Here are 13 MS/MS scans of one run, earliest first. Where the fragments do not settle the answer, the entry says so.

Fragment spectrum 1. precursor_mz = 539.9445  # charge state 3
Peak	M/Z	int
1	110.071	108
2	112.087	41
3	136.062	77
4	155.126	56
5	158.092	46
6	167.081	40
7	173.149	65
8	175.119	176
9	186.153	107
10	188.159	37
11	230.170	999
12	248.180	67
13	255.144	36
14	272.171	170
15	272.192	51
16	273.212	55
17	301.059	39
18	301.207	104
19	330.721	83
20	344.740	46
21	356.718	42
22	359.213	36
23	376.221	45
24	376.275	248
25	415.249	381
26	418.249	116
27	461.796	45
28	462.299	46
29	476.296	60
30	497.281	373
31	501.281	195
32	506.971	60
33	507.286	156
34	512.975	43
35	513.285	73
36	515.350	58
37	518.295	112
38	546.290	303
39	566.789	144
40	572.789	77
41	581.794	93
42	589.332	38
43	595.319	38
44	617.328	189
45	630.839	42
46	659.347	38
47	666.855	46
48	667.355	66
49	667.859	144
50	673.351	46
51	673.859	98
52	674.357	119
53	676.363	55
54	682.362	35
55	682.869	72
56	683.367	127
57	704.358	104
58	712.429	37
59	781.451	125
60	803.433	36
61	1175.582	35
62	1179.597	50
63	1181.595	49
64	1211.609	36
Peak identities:
112.087 imm R-NH3
230.170 cleaved tag
273.212 a1
301.207 b1
330.721 y3^2
376.275 y1
415.249 b2
507.286 precursor-H3PO4^3
515.350 y2-NH3
518.295 a3
546.290 b3
572.789 b9-H3PO4^2
589.332 a4
617.328 b4
676.363 a5
704.358 b5
ID: [TMT6plex]-ANMASSS[Phospho]QRK[TMT6plex] [tentative]; or [TMT6plex]-ANMASS[Phospho]SQRK[TMT6plex] [tentative]
Positional isomers that this scan does not fully resolve.

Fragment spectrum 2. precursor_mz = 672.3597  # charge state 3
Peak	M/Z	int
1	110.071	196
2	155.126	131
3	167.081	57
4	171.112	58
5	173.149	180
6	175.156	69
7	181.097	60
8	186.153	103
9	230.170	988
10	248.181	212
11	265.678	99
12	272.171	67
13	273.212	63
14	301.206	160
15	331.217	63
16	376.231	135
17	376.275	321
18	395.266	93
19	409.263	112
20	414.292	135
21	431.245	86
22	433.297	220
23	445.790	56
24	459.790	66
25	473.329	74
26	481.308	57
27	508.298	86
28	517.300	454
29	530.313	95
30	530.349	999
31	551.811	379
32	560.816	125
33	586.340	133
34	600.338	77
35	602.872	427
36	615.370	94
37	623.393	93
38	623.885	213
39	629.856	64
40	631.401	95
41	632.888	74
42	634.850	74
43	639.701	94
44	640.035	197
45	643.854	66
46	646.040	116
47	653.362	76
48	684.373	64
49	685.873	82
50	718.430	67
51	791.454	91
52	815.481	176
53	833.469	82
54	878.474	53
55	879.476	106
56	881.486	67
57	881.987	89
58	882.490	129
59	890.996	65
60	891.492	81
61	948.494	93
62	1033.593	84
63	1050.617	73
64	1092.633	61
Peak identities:
230.170 cleaved tag
265.678 y3^2
331.217 b1
376.275 y1
409.263 b3^2
433.297 y2
459.790 b4^2
508.298 b5-H2O^2
517.300 b5^2
530.349 y3
551.811 b6-H3PO4^2
600.338 b7-H3PO4^2
631.401 y4
639.701 precursor-H3PO4^3
640.035 precursor-H3PO4^3 13C
643.854 b8-H3PO4^2
718.430 y5
815.481 y6
1033.593 b5
ID: [TMT6plex]-TK[TMT6plex]ETDS[Phospho]PSTPGK[TMT6plex] [firm]
Precursor mass error: -1.0 ppm | Explained intensity: 50%

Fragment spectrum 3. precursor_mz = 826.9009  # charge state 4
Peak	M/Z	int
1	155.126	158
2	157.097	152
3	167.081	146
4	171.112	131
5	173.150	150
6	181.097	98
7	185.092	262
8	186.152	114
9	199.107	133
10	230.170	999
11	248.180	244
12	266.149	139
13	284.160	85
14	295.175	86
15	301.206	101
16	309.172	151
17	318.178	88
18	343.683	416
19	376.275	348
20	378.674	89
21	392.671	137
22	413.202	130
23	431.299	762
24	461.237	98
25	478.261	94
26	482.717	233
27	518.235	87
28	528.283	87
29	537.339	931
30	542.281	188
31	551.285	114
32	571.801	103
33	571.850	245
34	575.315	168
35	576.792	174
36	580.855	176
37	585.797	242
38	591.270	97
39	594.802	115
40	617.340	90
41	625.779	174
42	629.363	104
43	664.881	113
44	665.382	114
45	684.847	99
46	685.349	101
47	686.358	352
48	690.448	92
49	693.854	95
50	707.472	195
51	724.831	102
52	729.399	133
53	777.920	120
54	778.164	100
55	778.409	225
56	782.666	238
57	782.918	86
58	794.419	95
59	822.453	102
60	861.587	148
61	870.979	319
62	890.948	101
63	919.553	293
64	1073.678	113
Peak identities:
157.097 SP-CO internal
167.081 SP-H2O internal
171.112 PT-CO internal
181.097 PT-H2O internal
185.092 SP internal
199.107 PT internal
230.170 cleaved tag
266.149 PSV-H2O internal
284.160 PSV internal
301.206 b1
309.172 b3^2
343.683 b4-H3PO4^2
376.275 y1
392.671 b4^2
413.202 PSVE internal
431.299 y3^2
461.237 b2
482.717 b6-H2O^2
518.235 b7-H2O^2
537.339 y5^2
542.281 b8-H3PO4^2
571.850 y6-H3PO4^2
585.797 b9-H3PO4^2
591.270 b8^2
617.340 b3
625.779 b9-H2O^2
629.363 y7-H3PO4^2
664.881 y8-H3PO4^2
665.382 y8-H3PO4^2 13C
684.847 b11-H3PO4^2
685.349 b11-H3PO4^2 13C
686.358 b4-H3PO4
724.831 b11-H2O^2
729.399 y9-H3PO4^2
822.453 y11-H3PO4^2
861.587 y3
870.979 y12-H3PO4^2
890.948 b15-H3PO4^2
1073.678 y5
ID: [TMT6plex]-AC[Carbamidomethyl]RS[Phospho]PTAQSPTPSVEADS[Phospho]PDQK[TMT6plex]K[TMT6plex] [firm]
Precursor mass error: -2.2 ppm | Explained intensity: 71%

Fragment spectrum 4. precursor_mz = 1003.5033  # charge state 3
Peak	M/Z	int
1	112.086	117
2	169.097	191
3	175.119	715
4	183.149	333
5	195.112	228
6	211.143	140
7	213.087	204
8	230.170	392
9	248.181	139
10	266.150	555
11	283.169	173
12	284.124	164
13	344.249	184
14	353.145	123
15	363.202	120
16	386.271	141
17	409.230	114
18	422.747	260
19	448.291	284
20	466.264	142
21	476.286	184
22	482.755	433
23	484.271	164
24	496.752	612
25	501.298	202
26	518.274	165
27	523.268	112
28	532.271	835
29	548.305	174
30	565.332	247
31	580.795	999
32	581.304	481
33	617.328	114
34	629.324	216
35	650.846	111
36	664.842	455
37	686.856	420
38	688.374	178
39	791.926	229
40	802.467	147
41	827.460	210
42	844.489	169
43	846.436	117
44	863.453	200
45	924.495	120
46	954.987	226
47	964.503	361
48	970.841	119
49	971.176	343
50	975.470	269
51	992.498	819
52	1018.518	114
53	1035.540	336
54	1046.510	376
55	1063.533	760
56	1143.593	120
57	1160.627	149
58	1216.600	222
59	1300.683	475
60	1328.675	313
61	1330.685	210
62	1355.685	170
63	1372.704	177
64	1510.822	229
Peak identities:
112.086 imm R-NH3
169.097 AP internal
175.119 y1
183.149 PL-CO internal
195.112 PP internal
211.143 PL internal
213.087 PD internal
230.170 cleaved tag
266.150 APP internal
283.169 y4^2
284.124 PDA internal
363.202 PPAP internal
386.271 b1
422.747 y7-H3PO4^2
466.264 y8-H3PO4^2
476.286 PPAPL internal
484.271 b2-NH3
496.752 b6^2
501.298 b2
523.268 b7-H2O^2
532.271 b7^2
548.305 y4-NH3
565.332 y4
580.795 b8^2
629.324 b9^2
664.842 b10^2
686.856 y13-H3PO4^2
791.926 y15-H3PO4^2
844.489 y7-H3PO4
846.436 b5-NH3
863.453 b5
924.495 y18-H3PO4^2
954.987 b16^2
964.503 a6
970.841 precursor-H3PO4^3
971.176 precursor-H3PO4^3 13C
975.470 b6-NH3
992.498 b6
1035.540 a7
1046.510 b7-NH3
1063.533 b7
1160.627 y11-H3PO4
1300.683 a10
1328.675 b10
1372.704 y13-H3PO4
ID: [TMT6plex]-RDFTNEAPPAPLPDASASPLS[Phospho]PHRR [fair]; or [TMT6plex]-RDFTNEAPPAPLPDASAS[Phospho]PLSPHRR [speculative]
Positional isomers that this scan does not fully resolve.

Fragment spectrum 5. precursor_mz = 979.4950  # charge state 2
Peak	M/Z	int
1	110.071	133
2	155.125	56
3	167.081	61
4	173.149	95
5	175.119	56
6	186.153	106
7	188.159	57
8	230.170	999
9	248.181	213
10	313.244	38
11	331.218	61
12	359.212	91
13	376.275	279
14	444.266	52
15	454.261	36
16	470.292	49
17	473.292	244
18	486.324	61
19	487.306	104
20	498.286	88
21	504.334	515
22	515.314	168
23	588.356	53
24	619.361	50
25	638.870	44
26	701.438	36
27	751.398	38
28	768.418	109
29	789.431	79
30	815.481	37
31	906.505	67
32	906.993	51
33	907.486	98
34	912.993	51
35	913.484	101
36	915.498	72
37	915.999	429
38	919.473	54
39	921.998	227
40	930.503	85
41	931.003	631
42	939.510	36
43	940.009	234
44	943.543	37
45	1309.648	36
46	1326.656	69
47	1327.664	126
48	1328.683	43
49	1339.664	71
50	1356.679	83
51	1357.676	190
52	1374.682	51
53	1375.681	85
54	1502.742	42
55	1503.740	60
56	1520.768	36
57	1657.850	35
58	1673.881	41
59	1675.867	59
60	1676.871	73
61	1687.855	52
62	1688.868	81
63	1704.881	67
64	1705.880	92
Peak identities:
230.170 cleaved tag
331.218 a1
359.212 b1
376.275 y1
486.324 y2-H2O
487.306 y2-NH3
498.286 b2-NH3
504.334 y2
515.314 b2
619.361 y3
751.398 y11-H3PO4^2
768.418 b5-H3PO4
906.505 y6
930.503 precursor-H3PO4^2
1356.679 b10-H3PO4
ID: [TMT6plex]-ERPSS[Phospho]WSSLDQK[TMT6plex] [tentative]; or [TMT6plex]-ERPS[Phospho]SWSSLDQK[TMT6plex] [tentative]
Positional isomers that this scan does not fully resolve.

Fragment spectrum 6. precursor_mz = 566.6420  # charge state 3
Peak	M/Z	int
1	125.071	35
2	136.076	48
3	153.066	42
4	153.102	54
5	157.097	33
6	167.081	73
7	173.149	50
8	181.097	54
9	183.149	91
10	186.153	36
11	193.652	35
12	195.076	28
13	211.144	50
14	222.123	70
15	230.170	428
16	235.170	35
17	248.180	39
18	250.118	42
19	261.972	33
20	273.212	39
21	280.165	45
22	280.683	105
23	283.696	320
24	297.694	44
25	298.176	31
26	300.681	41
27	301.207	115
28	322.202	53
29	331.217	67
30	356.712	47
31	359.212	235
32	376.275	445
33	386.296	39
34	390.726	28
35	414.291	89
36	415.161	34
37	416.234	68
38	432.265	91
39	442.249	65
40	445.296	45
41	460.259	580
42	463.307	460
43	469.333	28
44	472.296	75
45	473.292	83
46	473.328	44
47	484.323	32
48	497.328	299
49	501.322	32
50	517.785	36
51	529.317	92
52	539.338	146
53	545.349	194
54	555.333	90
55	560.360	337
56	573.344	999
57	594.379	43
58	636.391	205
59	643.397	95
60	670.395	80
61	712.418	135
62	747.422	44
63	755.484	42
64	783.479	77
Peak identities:
183.149 LP-CO internal
211.144 LP internal
230.170 cleaved tag
280.165 PIS-H2O internal
280.683 y3^2
298.176 PIS internal
322.202 y4-H3PO4^2
331.217 a1
359.212 b1
376.275 y1
432.265 a2
442.249 b2-H2O
445.296 y2-H2O
460.259 b2
463.307 y2
545.349 a3
555.333 b3-H2O
560.360 y3
573.344 b3
643.397 y4-H3PO4
670.395 b4
755.484 a5
783.479 b5
ID: [TMT6plex]-ETLPISST[Phospho]PSK[TMT6plex] [fair]; or [TMT6plex]-ETLPIS[Phospho]STPSK[TMT6plex] [speculative]; or [TMT6plex]-ETLPISS[Phospho]TPSK[TMT6plex] [speculative]
Positional isomers that this scan does not fully resolve.

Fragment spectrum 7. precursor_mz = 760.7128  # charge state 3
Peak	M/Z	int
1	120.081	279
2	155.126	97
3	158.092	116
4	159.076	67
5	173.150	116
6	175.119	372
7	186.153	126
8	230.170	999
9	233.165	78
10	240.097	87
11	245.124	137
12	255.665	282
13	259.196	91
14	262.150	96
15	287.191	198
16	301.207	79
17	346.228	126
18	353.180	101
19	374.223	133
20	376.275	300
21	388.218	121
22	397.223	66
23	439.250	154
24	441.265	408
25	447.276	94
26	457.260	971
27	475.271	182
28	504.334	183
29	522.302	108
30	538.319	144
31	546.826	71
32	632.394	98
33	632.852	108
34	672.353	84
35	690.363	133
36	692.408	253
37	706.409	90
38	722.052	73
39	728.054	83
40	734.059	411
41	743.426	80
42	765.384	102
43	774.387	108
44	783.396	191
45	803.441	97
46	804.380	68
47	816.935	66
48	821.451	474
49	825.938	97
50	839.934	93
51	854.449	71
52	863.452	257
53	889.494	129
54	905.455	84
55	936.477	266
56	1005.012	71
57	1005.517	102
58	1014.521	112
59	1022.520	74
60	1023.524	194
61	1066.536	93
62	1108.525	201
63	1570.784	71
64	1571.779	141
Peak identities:
120.081 imm F
158.092 y1-NH3
175.119 y1
230.170 cleaved tag
245.124 y2-NH3
259.196 a1
262.150 y2
287.191 b1
346.228 a2
374.223 b2
457.260 b3-H3PO4
522.302 y4
692.408 y6
728.054 precursor-H3PO4^3
774.387 b11-H3PO4^2
803.441 y7-H2O
821.451 y7
854.449 y13-H2O^2
863.452 y13^2
905.455 PYK[TMT6plex]GDD internal
936.477 y8
1108.525 y10
ID: [TMT6plex]-GST[Phospho]PYK[TMT6plex]GDDEGIFISR [good]; or [TMT6plex]-GSTPY[Phospho]K[TMT6plex]GDDEGIFISR [speculative]
Positional isomers that this scan does not fully resolve.
Precursor mass error: -3.3 ppm | Explained intensity: 50%

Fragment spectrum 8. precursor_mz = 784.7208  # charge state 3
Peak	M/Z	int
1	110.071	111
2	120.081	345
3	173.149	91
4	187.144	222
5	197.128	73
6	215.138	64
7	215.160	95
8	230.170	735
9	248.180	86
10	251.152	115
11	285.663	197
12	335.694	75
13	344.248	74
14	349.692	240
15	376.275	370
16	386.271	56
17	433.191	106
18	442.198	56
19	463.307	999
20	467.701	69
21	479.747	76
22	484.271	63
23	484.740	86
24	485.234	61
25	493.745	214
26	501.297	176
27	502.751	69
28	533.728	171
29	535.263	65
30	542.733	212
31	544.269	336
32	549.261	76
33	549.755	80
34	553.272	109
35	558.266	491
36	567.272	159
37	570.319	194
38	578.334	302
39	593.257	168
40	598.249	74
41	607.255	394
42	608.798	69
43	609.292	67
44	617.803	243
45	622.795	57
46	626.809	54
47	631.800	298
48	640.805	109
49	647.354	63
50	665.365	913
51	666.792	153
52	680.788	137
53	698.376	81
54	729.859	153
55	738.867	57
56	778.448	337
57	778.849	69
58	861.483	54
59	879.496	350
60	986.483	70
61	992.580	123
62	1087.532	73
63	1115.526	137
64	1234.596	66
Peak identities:
120.081 imm F
187.144 LT-CO internal
197.128 LT-H2O internal
215.138 LT internal
230.170 cleaved tag
251.152 b2^2
285.663 b3-H3PO4^2
349.692 b4-H3PO4^2
376.275 y1
386.271 b1
433.191 b5-H2O^2
442.198 b5^2
463.307 y2
484.271 b2-NH3
493.745 b7-H3PO4^2
501.297 b2
533.728 b7-H2O^2
542.733 b7^2
558.266 b8-H3PO4^2
578.334 y3
598.249 b8-H2O^2
607.255 b8^2
631.800 b9-H3PO4^2
647.354 y4-H2O
665.365 y4
680.788 b9^2
698.376 b4-H3PO4
738.867 b11-H3PO4^2
778.448 y5
778.849 b11-H2O^2
861.483 y6-H2O
879.496 y6
986.483 b7-H3PO4
992.580 y7
1115.526 b8-H3PO4
ID: [TMT6plex]-RDS[Phospho]QSSNEFLTISDSK[TMT6plex] [firm]
Precursor mass error: -0.3 ppm | Explained intensity: 73%

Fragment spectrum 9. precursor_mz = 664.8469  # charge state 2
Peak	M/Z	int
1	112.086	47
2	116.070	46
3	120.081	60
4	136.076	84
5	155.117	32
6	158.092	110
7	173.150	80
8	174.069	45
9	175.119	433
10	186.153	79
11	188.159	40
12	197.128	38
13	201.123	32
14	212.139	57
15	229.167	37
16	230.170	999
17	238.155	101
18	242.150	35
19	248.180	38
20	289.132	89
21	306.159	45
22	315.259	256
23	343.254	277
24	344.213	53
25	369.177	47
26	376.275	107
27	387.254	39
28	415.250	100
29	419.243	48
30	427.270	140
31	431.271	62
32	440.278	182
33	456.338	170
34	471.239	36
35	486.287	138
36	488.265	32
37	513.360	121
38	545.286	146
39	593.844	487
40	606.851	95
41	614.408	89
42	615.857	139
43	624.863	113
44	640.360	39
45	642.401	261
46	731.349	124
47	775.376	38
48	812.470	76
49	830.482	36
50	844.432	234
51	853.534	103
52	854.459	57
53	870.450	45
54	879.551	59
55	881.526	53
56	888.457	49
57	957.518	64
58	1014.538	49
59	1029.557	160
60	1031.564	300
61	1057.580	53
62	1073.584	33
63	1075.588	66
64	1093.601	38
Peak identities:
112.086 imm R-NH3
158.092 y1-NH3
175.119 y1
230.170 cleaved tag
289.132 y2-NH3
306.159 y2
315.259 a1
343.254 b1
419.243 y3
456.338 b2
488.265 y4-H3PO4
513.360 b3
614.408 a4
615.857 precursor-H3PO4^2
642.401 b4
775.376 y7-H3PO4
812.470 b6-H3PO4
888.457 y8-H3PO4
ID: [TMT6plex]-ILGETS[Phospho]LMR [good]; or [TMT6plex]-ILGET[Phospho]SLMR [speculative]
Positional isomers that this scan does not fully resolve.
Precursor mass error: +1.4 ppm | Explained intensity: 45%

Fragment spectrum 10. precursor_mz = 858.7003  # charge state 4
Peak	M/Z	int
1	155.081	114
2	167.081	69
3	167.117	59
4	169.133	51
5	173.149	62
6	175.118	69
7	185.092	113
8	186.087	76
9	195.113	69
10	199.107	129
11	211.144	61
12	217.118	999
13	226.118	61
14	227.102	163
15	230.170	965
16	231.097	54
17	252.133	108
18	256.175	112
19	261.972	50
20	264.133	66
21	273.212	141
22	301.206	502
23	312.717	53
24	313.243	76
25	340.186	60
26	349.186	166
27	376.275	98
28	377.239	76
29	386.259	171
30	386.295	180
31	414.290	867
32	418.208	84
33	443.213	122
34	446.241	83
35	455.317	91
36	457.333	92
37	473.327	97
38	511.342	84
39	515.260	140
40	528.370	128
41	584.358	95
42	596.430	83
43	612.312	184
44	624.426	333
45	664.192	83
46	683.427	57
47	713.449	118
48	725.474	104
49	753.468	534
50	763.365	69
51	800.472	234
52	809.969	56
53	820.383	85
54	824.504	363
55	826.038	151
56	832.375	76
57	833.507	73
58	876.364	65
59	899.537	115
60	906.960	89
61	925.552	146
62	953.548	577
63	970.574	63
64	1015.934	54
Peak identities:
155.081 PG internal
167.081 PS-H2O internal
167.117 PP-CO internal
185.092 PS internal
186.087 GQ internal
195.113 PP internal
199.107 y2-H2O
211.144 LP internal
217.118 y2
227.102 EP internal
230.170 cleaved tag
231.097 TE internal
252.133 PPG internal
273.212 a1
301.206 b1
340.186 PLE internal
349.186 PPPG internal
386.295 a2
414.290 b2
443.213 y4
446.241 PPPGP internal
455.317 K[TMT6plex]P internal
457.333 VK[TMT6plex] internal
511.342 b3
528.370 AVK[TMT6plex] internal
584.358 K[TMT6plex]PE internal
596.430 a4
624.426 b4
683.427 VK[TMT6plex]PE internal
725.474 a5
753.468 b5
800.472 y5
824.504 b6
899.537 y6
925.552 a7
953.548 b7
970.574 y7
ID: [TMT6plex]-ALPLEAEPPPGPPS[Phospho]PSVTTEGQAVK[TMT6plex]PEPT [tentative]; or [TMT6plex]-ALPLEAEPPPGPPSPS[Phospho]VTTEGQAVK[TMT6plex]PEPT [speculative]; or [TMT6plex]-ALPLEAEPPPGPPSPSVT[Phospho]TEGQAVK[TMT6plex]PEPT [speculative]; or [TMT6plex]-ALPLEAEPPPGPPSPSVTT[Phospho]EGQAVK[TMT6plex]PEPT [speculative]
Positional isomers that this scan does not fully resolve.

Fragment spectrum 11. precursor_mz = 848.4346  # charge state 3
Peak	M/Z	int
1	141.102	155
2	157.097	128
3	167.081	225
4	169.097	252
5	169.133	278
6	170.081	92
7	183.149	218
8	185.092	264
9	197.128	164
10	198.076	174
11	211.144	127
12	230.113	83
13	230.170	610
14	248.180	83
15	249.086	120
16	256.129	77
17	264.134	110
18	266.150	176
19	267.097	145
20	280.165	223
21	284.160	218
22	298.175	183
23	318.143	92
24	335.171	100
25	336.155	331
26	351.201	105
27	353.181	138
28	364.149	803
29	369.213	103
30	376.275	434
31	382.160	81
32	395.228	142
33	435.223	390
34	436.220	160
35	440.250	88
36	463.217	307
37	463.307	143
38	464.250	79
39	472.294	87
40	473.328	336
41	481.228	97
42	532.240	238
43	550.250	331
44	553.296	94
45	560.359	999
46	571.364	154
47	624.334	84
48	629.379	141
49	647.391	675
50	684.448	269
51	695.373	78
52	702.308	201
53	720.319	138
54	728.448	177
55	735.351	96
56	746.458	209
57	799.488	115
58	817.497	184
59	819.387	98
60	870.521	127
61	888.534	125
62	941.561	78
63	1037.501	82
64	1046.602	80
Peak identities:
230.170 cleaved tag
376.275 y1
472.294 b2
473.328 y2
560.359 y3
571.364 b3
684.448 b4
ID: [TMT6plex]-IEVLPVDTGAGGY[Phospho]SGNSGSPK[TMT6plex] [speculative]; or [TMT6plex]-IEVLPVDT[Phospho]GAGGYSGNSGSPK[TMT6plex] [speculative]; or [TMT6plex]-IEVLPVDTGAGGYSGNS[Phospho]GSPK[TMT6plex] [speculative]; or [TMT6plex]-IEVLPVDTGAGGYS[Phospho]GNSGSPK[TMT6plex] [speculative]
Positional isomers that this scan does not fully resolve.

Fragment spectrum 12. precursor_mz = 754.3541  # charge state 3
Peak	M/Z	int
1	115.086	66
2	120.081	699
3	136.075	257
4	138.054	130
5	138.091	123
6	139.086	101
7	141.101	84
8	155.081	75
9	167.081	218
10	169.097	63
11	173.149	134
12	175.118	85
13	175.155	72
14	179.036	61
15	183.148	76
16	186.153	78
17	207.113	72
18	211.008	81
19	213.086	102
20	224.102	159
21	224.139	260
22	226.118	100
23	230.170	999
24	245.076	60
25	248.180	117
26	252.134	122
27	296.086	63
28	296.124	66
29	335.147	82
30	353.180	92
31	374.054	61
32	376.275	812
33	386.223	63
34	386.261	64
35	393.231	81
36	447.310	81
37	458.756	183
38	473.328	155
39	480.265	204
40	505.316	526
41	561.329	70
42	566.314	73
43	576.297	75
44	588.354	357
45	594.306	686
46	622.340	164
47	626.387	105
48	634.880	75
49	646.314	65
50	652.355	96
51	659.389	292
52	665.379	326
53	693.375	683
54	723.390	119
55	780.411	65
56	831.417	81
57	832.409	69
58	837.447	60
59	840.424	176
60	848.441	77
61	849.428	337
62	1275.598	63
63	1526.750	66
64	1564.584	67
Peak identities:
120.081 imm F
136.075 imm Y
230.170 cleaved tag
245.076 ED internal
376.275 y1
393.231 b1
480.265 b2
505.316 y2
566.314 a3
576.297 b3-H2O
588.354 y3-CH4SO
594.306 b3
652.355 y3
659.389 y4-CH4SO
665.379 a4
693.375 b4
723.390 y4
780.411 b5
849.428 b6-H3PO4
ID: [TMT6plex]-YSNVSS[Phospho]IEDSFAM[Oxidation]EK[TMT6plex] [fair]; or [TMT6plex]-YSNVSSIEDS[Phospho]FAM[Oxidation]EK[TMT6plex] [speculative]
Positional isomers that this scan does not fully resolve.

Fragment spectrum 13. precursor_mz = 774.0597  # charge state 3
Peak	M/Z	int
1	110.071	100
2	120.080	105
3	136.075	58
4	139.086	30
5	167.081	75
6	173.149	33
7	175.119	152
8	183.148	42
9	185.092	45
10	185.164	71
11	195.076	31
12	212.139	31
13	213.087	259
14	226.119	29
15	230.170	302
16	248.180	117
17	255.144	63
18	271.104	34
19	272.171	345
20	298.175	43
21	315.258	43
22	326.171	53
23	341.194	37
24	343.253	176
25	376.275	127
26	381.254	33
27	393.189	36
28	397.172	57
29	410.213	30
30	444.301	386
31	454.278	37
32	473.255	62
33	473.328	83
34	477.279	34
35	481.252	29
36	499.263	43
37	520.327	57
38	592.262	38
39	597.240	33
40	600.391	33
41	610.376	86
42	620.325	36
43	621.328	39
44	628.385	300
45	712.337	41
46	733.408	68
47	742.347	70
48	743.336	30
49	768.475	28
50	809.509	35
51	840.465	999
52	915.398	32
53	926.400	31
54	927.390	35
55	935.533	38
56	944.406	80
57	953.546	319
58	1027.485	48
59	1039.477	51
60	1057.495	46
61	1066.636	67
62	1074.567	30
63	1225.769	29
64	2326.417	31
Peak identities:
167.081 PS-H2O internal
175.119 y1
185.092 PS internal
213.087 PD internal
230.170 cleaved tag
255.144 y2-NH3
272.171 y2
315.258 a1
326.171 PDI internal
341.194 y3-H3PO4
343.253 b1
397.172 PSPD internal
444.301 b2
499.263 y5-H3PO4
597.240 y5
600.391 a4
610.376 b4-H2O
628.385 b4
742.347 y7-H3PO4
840.465 b6
935.533 b7-H2O
944.406 y9-H3PO4
953.546 b7
1057.495 y10-H3PO4
1066.636 b8
ID: [TMT6plex]-LTPSPDIIVLSDNEASS[Phospho]PR [good]
Precursor mass error: +0.5 ppm | Explained intensity: 69%

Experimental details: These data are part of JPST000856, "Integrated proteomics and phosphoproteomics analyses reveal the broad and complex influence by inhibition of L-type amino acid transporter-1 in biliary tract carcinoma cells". Organism of origin: Homo sapiens. Cells treated with JPH203 for 1 day; proteins digested, TMT-labelled, phosphopeptides enriched by immobilized metal affinity chromatography (IMAC) or whole proteome analysed; fractionated; LC-MS/MS on Q Exactive with MS2-based TMT quantitation. Sample details: strain: HuCCT1; material: biliary tract cancer cells; extract: IMAC phosphopeptide enrichment. Peptides were generated by digestion with trypsin. Spectra were acquired on Q Exactive.